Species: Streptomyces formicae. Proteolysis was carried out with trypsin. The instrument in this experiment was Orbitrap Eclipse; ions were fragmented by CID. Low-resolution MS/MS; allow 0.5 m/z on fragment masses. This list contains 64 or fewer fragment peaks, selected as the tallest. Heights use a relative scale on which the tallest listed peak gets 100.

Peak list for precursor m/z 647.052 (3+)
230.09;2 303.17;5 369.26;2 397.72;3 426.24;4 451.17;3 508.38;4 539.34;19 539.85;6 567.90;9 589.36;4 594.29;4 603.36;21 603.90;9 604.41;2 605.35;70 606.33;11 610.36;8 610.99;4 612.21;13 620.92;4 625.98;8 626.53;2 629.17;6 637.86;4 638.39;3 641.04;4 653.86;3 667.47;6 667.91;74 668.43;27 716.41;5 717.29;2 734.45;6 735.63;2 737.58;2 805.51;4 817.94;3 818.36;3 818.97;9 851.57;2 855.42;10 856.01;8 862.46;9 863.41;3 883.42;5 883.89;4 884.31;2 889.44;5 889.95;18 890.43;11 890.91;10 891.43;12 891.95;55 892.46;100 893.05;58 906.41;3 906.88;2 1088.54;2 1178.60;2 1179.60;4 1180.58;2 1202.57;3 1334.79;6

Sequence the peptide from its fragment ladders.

Precursor record: m/z 647.052 | charge 3+ | neutral mass 1938.134 Da.

y ladder from the C-terminus, baseline water + proton = 19.018:
y1 451.17: +432.15 = K(+304.21)
y2 508.38: +57.21 = G
y3 605.35: +96.97 = P
y4 734.45: +129.10 = E
y5 805.51: +71.06 = A
y6 862.46: +56.95 = G
y8 1088.54: +226.08 = possibly E + P, or L/I + L/I
y 1202.57: +114.03 = perhaps N, or G + G
Gap between the last y ion and the whole peptide (MH+): 736.57 = K(+304.21) with the terminal +304.21

b ions: N-terminus first, starting mass one proton (1.007):
b1 737.58: +736.57 = K(+304.21) with the terminal +304.21
b 851.57: +113.99 = perhaps N, or G + G
b 1334.79: +483.22 = a gap of unknown composition
The whole peptide (MH+ - H2O) lies 586.34 above the last b ion, matching a gap of unknown composition

Putting the steps together: (tmtpro)-K(tmtpro)(113.99 Da)(226.08 Da)GAEPGK(tmtpro). This is not a full sequence.

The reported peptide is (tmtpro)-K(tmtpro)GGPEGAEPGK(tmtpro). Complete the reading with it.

GG accounts for the 113.99 gap (calc. 114.043).
PE accounts for the 226.08 gap (calc. 226.095).
Total: 1938.136 Da calculated, 1938.134 Da from the precursor.

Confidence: confident
Matched peaks:
451.17 y1+
508.38 y2+
605.35 y3+
303.17 y3++
734.45 y4+
805.51 y5+
862.46 y6+
1088.54 y8+
1202.57 y10+
737.58 b1+
369.26 b1++
397.72 b2++
851.57 b3+
426.24 b3++
539.34 b5++
567.90 b6++
603.36 b7++
1334.79 b8+
667.91 b8++
606.33 y3+ isotope
735.63 y4+ isotope
863.41 y6+ isotope